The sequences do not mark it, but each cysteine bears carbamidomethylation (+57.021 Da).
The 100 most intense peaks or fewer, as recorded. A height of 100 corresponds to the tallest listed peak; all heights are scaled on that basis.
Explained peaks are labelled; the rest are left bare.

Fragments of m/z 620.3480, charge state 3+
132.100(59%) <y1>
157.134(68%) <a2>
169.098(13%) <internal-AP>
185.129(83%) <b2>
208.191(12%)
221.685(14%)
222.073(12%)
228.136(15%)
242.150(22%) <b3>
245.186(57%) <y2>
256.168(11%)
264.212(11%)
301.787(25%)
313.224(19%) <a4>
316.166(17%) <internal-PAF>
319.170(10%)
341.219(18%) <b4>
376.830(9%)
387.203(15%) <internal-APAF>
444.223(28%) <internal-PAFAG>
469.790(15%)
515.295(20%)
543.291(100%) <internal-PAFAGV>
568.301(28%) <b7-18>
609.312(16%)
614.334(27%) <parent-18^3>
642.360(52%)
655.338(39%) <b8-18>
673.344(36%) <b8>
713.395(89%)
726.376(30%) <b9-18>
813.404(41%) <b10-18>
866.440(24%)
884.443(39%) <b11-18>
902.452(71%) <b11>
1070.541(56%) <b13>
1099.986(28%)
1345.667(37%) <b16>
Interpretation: LAGVSGTSASAPAFAGVVALL
Estimated probability: 0.90
Theoretical neutral mass: 1858.0200 Da
Precursor error: +1.2 ppm
Explained intensity: 71%
Cleavages seen: 9 of 20
Species: Sordaria macrospora
Neutral mass: 1858.022 Da
Order not fixed by the main ion series: L1-A2, S5-S8, A9-A11, P12-A13, F14-G16, V17-A19

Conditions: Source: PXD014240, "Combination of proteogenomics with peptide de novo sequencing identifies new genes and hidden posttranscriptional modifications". Sample species: Sordaria macrospora. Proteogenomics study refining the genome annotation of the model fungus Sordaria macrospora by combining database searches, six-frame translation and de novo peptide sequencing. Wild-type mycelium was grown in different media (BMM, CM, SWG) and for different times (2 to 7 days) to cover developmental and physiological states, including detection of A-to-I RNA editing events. Sample conditions: strain: R19027 (wild type); genotype: wild type; genome: PRJNA391581; material: mycelium; time: 7 days; medium: BMM liquid medium; method: trypsin digestion, pH 8. Protease for the digest: trypsin.